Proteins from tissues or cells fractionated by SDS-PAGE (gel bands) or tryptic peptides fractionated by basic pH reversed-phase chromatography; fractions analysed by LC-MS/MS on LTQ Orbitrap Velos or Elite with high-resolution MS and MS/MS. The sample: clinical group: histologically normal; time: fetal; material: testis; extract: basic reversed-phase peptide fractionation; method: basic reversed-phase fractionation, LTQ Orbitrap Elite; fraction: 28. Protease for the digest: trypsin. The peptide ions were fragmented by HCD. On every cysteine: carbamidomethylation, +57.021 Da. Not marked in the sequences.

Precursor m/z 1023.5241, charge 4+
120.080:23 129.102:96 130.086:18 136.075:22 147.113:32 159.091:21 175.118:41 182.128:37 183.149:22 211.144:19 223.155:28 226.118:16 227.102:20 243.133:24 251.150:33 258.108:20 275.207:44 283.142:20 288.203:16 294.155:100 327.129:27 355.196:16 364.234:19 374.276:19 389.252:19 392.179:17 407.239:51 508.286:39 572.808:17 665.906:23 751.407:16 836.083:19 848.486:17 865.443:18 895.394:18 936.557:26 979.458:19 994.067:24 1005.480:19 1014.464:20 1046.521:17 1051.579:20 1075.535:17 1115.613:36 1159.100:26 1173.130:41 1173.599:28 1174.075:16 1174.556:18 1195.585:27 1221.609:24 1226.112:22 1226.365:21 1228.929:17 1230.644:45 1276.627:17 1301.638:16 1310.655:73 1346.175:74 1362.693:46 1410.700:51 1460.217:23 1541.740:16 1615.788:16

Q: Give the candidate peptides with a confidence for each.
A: [+43.0058]-LHITPEKFYVEACDDGADDVLTIDRVSTEVTLAVKK, firm, 99%

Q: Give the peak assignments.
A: F immonium 120.080, a1 129.102, y1-NH3 130.086, Y immonium 136.075, y1 147.113, int HI-CO 223.155, int PE 227.102, int HI 251.150, y2 275.207, b2 294.155, int PEK 355.196, y3 374.276, int YVE 392.179, b3 407.239, b4 508.286, y12^2 665.906, y17^2 936.557, y18^2 994.067, y19^2 1051.579, y21^2 1115.613, y22^2 1173.130, y23^2 1230.644, y24^2 1310.655, y25^2 1346.175, y26^2 1410.700, y27^2 1460.217

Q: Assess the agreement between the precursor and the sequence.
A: That is an error of +2.5 ppm, since the calculated m/z is 1023.5215.

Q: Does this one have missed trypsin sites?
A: Uncut after K7, R25 and K35; total 3.